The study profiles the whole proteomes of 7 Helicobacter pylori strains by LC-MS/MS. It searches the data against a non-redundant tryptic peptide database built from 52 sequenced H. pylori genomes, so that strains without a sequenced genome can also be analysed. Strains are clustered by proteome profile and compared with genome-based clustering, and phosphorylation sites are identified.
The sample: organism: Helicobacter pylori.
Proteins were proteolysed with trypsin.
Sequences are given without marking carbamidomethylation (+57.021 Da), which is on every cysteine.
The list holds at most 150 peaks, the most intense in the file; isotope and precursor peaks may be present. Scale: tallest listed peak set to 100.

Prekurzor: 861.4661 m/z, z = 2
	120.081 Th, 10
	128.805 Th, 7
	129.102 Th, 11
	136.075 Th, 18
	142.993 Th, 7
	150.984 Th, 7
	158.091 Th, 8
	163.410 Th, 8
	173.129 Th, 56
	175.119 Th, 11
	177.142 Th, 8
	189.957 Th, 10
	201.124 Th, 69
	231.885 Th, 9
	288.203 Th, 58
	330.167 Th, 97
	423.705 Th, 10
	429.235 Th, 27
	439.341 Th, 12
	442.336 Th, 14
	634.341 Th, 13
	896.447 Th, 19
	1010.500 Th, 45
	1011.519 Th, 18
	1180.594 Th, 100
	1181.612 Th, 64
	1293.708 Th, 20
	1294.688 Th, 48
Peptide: SLEVLGINLNEHDIR
ID confidence: secure
Mods: none; Precursor mass error: +4.0 ppm; Explained intensity: 50%; Bonds covered: 6 of 14; Source protein: Glycine--tRNA ligase alpha subunit (glyQ, P56453); Residues: 96-110; Order taken from the database: S1-L2, L5-I7, N8-D13
Interpreted peaks: [(158.091, "y1-NH3"), (173.129, "a2"), (175.119, "y1"), (201.124, "b2"), (288.203, "y2"), (330.167, "b3"), (429.235, "b4"), (1010.500, "y8"), (1293.708, "y11")]